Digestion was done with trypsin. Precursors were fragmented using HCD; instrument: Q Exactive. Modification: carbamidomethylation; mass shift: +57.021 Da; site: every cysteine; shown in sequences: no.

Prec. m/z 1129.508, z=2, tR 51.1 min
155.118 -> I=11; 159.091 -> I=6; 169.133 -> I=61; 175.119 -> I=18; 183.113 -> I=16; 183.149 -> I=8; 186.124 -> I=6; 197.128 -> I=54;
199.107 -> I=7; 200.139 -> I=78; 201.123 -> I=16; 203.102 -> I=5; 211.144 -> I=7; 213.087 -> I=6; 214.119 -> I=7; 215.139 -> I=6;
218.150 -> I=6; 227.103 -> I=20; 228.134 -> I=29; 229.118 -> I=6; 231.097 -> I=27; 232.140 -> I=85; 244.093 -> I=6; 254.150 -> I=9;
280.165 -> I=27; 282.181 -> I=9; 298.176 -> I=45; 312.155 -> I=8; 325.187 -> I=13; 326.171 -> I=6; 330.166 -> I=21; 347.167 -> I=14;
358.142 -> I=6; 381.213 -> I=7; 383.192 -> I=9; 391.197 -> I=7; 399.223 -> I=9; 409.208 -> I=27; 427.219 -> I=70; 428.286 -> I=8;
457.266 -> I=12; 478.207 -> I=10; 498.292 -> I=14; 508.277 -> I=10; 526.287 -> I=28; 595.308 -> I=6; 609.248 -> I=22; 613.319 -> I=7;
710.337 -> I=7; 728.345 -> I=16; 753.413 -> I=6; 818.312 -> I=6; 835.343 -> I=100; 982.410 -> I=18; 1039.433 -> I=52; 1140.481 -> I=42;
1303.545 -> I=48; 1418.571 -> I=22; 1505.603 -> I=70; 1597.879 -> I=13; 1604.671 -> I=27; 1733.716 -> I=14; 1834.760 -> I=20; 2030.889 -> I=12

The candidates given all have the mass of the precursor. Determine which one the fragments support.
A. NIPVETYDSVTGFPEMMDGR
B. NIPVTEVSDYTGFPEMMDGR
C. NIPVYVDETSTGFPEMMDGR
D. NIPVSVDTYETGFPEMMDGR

The answer is B, NIPVTEVSDYTGFPEMMDGR. Matches (b and y ions) = 14 for A, 19 for B, 13 for C and 13 for D.

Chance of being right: 0.99
Annotation:
835.343 y7
232.140 y2
200.139 a2
427.219 int(PVTE)
1505.603 y13
169.133 int(PV-CO)
197.128 int(PV)
1039.433 y9
1303.545 y11
298.176 int(PVT)
1140.481 y10
228.134 b2
526.287 int(PVTEV)
1604.671 y14
280.165 int(PVT-H2O)
231.097 int(TE)
609.248 y5
1418.571 y12
330.166 int(VTE)
1834.760 y16
227.103 int(PE)
982.410 y8
175.119 y1
183.113 int(VT-H2O)
201.123 int(VT)
347.167 y3
1733.716 y15
325.187 b3
2030.889 y18
478.207 y4
508.277 b5-NH3
312.155 int(VTE-H2O)
183.149 int(IP-CO)
199.107 int(PE-CO)
211.144 int(IP)
613.319 int(PVTEVS)
358.142 int(PEM)
818.312 y7-NH3
229.118 int(EV)
753.413 b7
213.087 int(TE-H2O)
203.102 int(TE-CO)